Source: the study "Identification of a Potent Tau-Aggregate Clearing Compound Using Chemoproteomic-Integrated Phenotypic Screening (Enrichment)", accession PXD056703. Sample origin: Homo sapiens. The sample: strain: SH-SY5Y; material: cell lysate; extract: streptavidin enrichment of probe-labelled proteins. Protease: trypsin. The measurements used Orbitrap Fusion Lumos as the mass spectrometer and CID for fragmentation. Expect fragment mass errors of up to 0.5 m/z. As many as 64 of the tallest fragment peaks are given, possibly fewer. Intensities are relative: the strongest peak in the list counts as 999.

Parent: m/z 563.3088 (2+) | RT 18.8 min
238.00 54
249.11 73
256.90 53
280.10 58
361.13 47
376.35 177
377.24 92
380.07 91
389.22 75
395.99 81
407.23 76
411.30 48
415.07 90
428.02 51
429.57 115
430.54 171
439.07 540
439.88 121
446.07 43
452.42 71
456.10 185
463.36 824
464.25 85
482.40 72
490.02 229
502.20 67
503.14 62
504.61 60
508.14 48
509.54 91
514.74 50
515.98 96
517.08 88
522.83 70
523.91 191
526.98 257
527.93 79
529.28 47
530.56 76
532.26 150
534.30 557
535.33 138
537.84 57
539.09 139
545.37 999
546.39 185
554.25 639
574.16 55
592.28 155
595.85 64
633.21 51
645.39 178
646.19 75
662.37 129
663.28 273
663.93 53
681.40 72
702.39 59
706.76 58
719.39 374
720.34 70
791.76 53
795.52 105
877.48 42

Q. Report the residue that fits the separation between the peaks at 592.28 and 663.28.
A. Gap 71.00: alanine (A), residue mass 71.04.

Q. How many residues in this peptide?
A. Residues: 9.

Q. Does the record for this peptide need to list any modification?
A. Yes, a TMT 6/10/11-plex tag on K9.

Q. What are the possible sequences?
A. FTSAGQASK[TMT6plex] [confident]

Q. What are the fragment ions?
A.
* 376.35 = y1
* 463.36 = y2
* 534.30 = y3
* 662.37 = y4
* 719.39 = y5
* 395.99 = y6++
* 877.48 = y7
* 439.07 = y7++
* 490.02 = y8++
* 249.11 = b2
* 407.23 = b4
* 592.28 = b6
* 663.28 = b7
* 702.39 = y5-NH3
* 389.22 = b4-H2O
* 574.16 = b6-H2O
* 554.25 = precursor-H2O++
* 535.33 = y3 isotope
* 720.34 = y5 isotope

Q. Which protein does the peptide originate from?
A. Heterogeneous nuclear ribonucleoprotein L-like (HNRNPLL, Q8WVV9), residues 438 to 446.